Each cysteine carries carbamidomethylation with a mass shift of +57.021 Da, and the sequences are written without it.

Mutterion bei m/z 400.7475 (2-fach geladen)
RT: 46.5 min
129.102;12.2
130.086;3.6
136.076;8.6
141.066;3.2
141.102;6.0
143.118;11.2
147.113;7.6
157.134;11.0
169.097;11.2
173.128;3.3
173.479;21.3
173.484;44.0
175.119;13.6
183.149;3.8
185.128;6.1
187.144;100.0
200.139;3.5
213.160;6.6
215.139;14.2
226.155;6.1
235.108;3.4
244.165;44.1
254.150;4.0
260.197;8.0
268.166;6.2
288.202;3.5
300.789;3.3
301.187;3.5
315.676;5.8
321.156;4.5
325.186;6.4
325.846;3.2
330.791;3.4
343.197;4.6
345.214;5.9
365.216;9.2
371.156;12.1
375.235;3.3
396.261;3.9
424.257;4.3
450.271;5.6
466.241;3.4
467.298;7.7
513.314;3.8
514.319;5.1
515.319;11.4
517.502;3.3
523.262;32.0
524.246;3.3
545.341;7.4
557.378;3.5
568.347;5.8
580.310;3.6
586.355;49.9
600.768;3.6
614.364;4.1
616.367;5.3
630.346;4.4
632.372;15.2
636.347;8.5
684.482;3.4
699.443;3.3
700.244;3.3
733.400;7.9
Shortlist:
#1 TLAGLTPK [99%]
PTMs: none
Elemental formula: C36H65N9O11
Calculated mass: 799.4804 Da
Explained intensity: 46%
Backbone bonds with an ion: 7 of 7
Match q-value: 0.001
Peptide ends: one end was not made by the enzyme
Order not shown by the fragments: none
Ion assignments:
187.144: a(2)
586.355: y(6)
244.165: y(2)
215.139: b(2)
129.102: y(1)-H2O
515.319: y(5)
157.134: internal-LA-CO
147.113: y(1)
325.186: b(4)-H2O
268.166: b(3)-H2O
185.128: internal-LA
226.155: y(2)-H2O
345.214: y(3)
568.347: y(6)-H2O
343.197: b(4)
130.086: y(1)-NH3
699.443: y(7)

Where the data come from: Sampled organism(s): Chlamydomonas reinhardtii. The sample: material: soluble secretome of mating gametes; extract: SDS-PAGE gel slice, tryptic digest. Proteins were cut into peptides with trypsin. Data were collected with HCD fragmentation on Orbitrap Fusion.